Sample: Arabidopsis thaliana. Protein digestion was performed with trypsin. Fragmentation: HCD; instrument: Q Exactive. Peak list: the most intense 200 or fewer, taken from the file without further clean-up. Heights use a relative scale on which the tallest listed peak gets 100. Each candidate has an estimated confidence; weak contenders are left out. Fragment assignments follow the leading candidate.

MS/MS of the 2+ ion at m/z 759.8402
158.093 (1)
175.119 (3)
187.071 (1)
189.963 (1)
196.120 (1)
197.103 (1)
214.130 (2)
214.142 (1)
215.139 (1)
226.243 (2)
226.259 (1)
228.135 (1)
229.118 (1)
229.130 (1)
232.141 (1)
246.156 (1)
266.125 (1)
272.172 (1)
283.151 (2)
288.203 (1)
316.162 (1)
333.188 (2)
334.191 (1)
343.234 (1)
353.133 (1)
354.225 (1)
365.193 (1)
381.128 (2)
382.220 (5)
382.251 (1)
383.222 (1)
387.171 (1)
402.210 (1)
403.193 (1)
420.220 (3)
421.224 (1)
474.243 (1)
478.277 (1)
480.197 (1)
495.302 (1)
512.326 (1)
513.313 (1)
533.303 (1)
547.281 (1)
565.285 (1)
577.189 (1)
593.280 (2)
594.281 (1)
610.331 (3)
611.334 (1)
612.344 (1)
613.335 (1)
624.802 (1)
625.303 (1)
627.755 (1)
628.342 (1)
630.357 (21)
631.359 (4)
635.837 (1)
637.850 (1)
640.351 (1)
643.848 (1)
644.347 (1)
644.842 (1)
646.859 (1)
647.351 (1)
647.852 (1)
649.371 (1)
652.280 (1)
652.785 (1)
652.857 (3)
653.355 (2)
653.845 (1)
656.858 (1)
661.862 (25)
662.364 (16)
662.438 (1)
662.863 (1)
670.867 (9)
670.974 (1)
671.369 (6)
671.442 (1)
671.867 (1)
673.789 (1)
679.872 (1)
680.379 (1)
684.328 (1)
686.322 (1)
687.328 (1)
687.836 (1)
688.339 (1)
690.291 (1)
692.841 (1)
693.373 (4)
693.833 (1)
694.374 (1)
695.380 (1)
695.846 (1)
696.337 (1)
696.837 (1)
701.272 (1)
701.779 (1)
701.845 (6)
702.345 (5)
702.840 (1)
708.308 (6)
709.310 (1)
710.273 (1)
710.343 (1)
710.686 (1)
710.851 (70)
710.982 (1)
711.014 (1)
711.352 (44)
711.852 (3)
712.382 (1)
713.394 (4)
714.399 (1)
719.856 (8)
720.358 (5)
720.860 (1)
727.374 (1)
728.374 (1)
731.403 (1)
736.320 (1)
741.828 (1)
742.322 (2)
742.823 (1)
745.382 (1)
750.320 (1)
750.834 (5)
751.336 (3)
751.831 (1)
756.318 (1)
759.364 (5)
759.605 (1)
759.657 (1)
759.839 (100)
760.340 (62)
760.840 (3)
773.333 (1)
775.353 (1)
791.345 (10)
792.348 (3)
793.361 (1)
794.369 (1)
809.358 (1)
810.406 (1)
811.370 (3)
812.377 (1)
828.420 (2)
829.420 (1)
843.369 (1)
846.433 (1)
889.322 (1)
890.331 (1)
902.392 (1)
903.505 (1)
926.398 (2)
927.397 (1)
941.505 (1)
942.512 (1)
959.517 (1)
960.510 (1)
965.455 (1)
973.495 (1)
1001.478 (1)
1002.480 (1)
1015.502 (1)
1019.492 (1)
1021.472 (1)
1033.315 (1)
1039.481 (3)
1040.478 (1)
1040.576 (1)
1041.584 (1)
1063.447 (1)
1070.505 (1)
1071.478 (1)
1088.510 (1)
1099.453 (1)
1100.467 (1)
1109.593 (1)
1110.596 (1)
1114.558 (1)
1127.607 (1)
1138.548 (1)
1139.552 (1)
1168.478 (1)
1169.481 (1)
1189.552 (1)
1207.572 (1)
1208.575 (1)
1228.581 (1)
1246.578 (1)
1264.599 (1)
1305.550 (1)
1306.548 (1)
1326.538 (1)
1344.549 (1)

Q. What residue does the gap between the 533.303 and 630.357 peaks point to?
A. A gap of 97.054 fits proline (P), residue mass 97.053.

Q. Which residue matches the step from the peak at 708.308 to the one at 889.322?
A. Gap: 181.014 | Match: threonine (T) with phosphorylation | Residue mass: 181.014

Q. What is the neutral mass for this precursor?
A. Neutral mass: 1517.666 Da; formula: (m/z − 1.00728) × 2.

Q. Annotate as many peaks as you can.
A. 175.119 = y1 +R, 246.156 = y2 +A, 333.188 = y3 +S, 420.220 = y4 +S, 533.303 = y5 +L, 630.357 = y6 +P, 811.370 = y7 +T(+79.97), 926.398 = y8 +D, 1039.481 = y9 +L, 1138.548 = y10 +V, 1305.550 = y11 +S(+79.97), 214.130 = b2 +GR, 381.128 = b3 +S(+79.97), 480.197 = b4 +V, 593.280 = b5 +L, 708.308 = b6 +D, 889.322 = b7 +T(+79.97), 1099.453 = b9 +PL, 1344.549 = b12 +SSA, 158.093 = y1-NH3, 229.130 = y2-NH3, 316.162 = y3-NH3, 402.210 = y4-H2O, 403.193 = y4-NH3, 612.344 = y6-H2O, 613.335 = y6-NH3, 713.394 = y7-H3PO4, 793.361 = y7-H2O, 828.420 = y8-H3PO4, 941.505 = y9-H3PO4, 1021.472 = y9-H2O, 1040.576 = y10-H3PO4, 1207.572 = y11-H3PO4, 196.120 = b2-H2O, 197.103 = b2-NH3, 283.151 = b3-H3PO4, 382.220 = b4-H3PO4, 495.302 = b5-H3PO4, 610.331 = b6-H3PO4, 690.291 = b6-H2O, 791.345 = b7-H3PO4, 1001.478 = b9-H3PO4, 1088.510 = b10-H3PO4, 1168.478 = b10-H2O, 1246.578 = b12-H3PO4, 1326.538 = b12-H2O, 353.133 = a3, 565.285 = a5, 710.851 = p-H3PO4 2+, 750.834 = p-H2O 2+, 759.839 = p 2+, 229.118 = int LD, 334.191 = y3 M+1, 383.222 = b4-H3PO4 M+1, 421.224 = y4 M+1, 594.281 = b5 M+1, 611.334 = b6-H3PO4 M+1, 631.359 = y6 M+1, 709.310 = b6 M+1, 711.352 = p-H3PO4 2+ M+1, 711.852 = p-H3PO4 2+ M+2, 714.399 = y7-H3PO4 M+1, 751.336 = p-H2O 2+ M+1, 751.831 = p-H2O 2+ M+2, 760.340 = p 2+ M+1, 760.840 = p 2+ M+2, 792.348 = b7-H3PO4 M+1, 794.369 = y7-H2O M+1, 812.377 = y7 M+1, 829.420 = y8-H3PO4 M+1, 890.331 = b7 M+1, 927.397 = y8 M+1, 942.512 = y9-H3PO4 M+1, 1002.480 = b9-H3PO4 M+1, 1040.478 = y9 M+1, 1041.584 = y10-H3PO4 M+1, 1139.552 = y10 M+1, 1169.481 = b10-H2O M+1, 1208.575 = y11-H3PO4 M+1, 1306.548 = y11 M+1

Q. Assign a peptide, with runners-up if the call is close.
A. GRS(+79.97)VLDT(+79.97)PLSSAR (confidence 0.99)